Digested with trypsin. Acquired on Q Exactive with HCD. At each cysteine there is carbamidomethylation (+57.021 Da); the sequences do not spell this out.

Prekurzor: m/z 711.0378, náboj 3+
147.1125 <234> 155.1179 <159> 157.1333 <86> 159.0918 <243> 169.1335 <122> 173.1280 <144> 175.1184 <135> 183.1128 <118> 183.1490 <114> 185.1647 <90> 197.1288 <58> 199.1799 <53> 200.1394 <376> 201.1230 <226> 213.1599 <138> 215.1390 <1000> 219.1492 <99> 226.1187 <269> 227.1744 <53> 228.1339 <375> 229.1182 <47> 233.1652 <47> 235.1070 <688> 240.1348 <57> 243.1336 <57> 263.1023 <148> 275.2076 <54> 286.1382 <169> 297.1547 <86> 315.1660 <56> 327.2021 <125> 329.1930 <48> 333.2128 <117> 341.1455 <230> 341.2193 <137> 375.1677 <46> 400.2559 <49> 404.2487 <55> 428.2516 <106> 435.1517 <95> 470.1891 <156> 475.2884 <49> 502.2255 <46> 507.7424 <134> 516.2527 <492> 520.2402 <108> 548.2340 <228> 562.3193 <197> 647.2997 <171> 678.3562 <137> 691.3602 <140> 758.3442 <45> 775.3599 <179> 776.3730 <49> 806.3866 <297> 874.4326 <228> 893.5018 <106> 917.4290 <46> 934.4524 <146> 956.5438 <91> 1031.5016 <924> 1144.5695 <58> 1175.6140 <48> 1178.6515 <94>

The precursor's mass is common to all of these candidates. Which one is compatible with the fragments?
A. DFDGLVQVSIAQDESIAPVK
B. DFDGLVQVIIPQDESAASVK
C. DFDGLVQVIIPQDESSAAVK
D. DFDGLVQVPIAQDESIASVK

Chosen: B (DFDGLVQVIIPQDESAASVK). Matched b and y fragment ions: 7 for A, 17 for B, 15 for C and 9 for D.

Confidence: 0.99
Assignments: 147.1125 y1 +K; 333.2128 y3 +SV; 404.2487 y4 +A; 475.2884 y5 +A; 562.3193 y6 +S; 691.3602 y7 +E; 806.3866 y8 +D; 934.4524 y9 +Q; 1031.5016 y10 +P; 516.2527 y10^2; 1144.5695 y11 +I; 263.1023 b2 +DF; 435.1517 b4 +DG; 548.2340 b5 +L; 647.2997 b6 +V; 775.3599 b7 +Q; 874.4326 b8 +V; 917.4290 y9-NH3; 507.7424 y10-NH3^2; 235.1070 a2; 520.2402 a5; 185.1647 int(LV-CO); 199.1799 int(II-CO); 200.1394 int(VQ-CO); 213.1599 int(LV); 226.1187 int(PQ); 227.1744 int(II); 228.1339 int(VQ); 286.1382 int(DGL); 327.2021 int(VQV); 341.1455 int(PQD); 341.2193 int(LVQ); 470.1891 int(PQDE)